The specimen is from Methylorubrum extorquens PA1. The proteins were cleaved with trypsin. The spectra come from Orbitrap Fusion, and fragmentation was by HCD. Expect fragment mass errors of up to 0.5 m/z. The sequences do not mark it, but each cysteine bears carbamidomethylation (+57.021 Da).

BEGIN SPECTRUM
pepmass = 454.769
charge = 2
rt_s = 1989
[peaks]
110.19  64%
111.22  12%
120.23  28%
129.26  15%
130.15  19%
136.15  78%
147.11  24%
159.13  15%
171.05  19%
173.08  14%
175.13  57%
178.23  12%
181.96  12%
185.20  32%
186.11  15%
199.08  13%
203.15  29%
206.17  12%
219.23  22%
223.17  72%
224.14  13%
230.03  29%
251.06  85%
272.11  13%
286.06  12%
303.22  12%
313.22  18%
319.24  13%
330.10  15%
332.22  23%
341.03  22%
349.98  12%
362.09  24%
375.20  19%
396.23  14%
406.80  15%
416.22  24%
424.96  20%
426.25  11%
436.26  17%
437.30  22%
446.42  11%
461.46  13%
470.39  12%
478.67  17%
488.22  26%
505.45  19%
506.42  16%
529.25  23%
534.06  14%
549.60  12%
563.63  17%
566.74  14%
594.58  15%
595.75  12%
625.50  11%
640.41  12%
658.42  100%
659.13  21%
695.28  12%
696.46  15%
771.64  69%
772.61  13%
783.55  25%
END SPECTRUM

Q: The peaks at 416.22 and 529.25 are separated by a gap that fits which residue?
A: Peak-to-peak difference 113.03; matches leucine or isoleucine (L/I), residue mass 113.08.

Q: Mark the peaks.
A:
175.13  y1
303.22  y3
416.22  y4
529.25  y5
658.42  y6
771.64  y7
251.06  b2
362.09  b3-H2O
223.17  a2
772.61  y7 isotope

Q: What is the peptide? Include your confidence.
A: HLELLGAR
Certainty: 0.99

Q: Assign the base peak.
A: The peak at m/z 658.42 belongs to y6, i.e. the last 6 residues (ELLGAR), charge 1+.